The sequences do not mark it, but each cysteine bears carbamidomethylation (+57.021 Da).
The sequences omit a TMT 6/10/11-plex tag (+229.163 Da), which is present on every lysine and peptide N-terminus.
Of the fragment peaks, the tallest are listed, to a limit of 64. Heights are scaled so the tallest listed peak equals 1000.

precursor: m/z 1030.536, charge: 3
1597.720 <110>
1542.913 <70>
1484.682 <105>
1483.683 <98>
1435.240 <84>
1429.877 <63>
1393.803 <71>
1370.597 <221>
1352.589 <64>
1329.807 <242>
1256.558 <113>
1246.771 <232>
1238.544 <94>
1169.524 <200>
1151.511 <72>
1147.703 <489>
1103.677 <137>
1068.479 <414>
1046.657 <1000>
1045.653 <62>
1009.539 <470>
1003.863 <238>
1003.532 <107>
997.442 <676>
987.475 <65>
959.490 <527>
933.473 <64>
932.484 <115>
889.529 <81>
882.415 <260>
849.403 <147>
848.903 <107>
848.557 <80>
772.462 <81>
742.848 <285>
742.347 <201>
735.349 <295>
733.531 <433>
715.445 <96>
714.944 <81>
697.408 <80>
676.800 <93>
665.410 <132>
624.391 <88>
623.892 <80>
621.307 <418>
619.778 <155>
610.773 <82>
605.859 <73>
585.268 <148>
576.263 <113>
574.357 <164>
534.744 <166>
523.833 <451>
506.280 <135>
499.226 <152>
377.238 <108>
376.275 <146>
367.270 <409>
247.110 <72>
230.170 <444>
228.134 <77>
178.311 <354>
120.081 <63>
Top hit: FEDNFDATSNLNVM(+15.99)VTPTDKK
ID confidence: good
Other candidates: nothing close
Mods: oxidation on M14; Elemental formula: C127[13C]12H220N29[15N]3O44S; Theoretical neutral mass: 3088.5996 Da; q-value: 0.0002; From protein: Oxygen-evolving enhancer protein 2-1, chloroplastic (PSBP1, Q42029); Taxon: Arabidopsis thaliana
Peaks accounted for: 1046.66 [y5]; 997.44 [b6]; 1147.70 [y6]; 523.83 [y5^2+]; 230.17 [tag ion]; 733.53 [y2]; 621.31 [b3]; 1068.48 [b7]; 367.27 [y2^2+]; 735.35 [b4]; 882.42 [b5]; 1329.81 [y8-64]; 1246.77 [y7]; 1370.60 [b10]; 1169.52 [b8]; 574.36 [y6^2+]; 376.28 [y1]; 506.28 [b2]; 665.41 [y8-64^2+]; 1256.56 [b9]; 1597.72 [b12]; 377.24 [b1]; 1484.68 [b11 isotope]; 1483.68 [b11]; 1238.54 [b9-18]; 624.39 [y7^2+ isotope]; 697.41 [y8^2+]; 623.89 [y7^2+]; 848.56 [y3]; 228.13 [internal NL]; 1151.51 [b8-18]; 247.11 [internal VM(+15.99)]; 1393.80 [y8]; 1542.91 [y10-64]; 1352.59 [b10-18]; 120.08 [immonium F]

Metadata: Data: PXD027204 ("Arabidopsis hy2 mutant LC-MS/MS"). Species sampled: Arabidopsis thaliana. Proteins were subjected to digestion with trypsin. For these measurements the instrument was Orbitrap Fusion Lumos and fragmentation was done by HCD.